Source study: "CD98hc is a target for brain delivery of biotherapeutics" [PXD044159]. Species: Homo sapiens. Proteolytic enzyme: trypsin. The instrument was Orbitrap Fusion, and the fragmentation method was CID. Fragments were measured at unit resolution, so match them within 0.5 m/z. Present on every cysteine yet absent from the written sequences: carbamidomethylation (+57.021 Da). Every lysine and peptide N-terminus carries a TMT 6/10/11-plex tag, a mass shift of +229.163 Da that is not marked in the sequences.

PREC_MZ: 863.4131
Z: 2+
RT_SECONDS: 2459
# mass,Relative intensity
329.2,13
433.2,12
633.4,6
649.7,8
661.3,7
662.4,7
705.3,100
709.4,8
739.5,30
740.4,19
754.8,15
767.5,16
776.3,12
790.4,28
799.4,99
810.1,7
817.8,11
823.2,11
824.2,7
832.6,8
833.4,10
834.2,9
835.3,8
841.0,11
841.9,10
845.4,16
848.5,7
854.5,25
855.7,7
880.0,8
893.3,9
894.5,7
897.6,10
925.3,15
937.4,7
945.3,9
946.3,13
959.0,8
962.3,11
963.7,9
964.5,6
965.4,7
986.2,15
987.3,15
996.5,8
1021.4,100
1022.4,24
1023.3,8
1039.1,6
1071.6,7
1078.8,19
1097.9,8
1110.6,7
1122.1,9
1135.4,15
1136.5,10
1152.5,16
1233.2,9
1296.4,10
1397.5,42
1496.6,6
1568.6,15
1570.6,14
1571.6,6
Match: VTCDGAYRPVCAQ
How sure: 99%
Calculated mass: 1724.8177 Da
Share of listed intensity explained: 42%
Protein: Agrin (AGRN, O00468)
Residues: 419-431
Observed mass: 1724.812 Da
Cleavage: one end was not made by the enzyme
Peak identities: 893.3 is y7; 1021.4 is y9; 1136.5 is y10; 1296.4 is y11; 1397.5 is y12; 329.2 is b1; 705.3 is b4; 833.4 is b6; 996.5 is b7; 1152.5 is b8; 754.8 is b11++; 790.4 is b12++; 1135.4 is b8-NH3; 854.5 is precursor-H2O++; 1022.4 is y9 iso1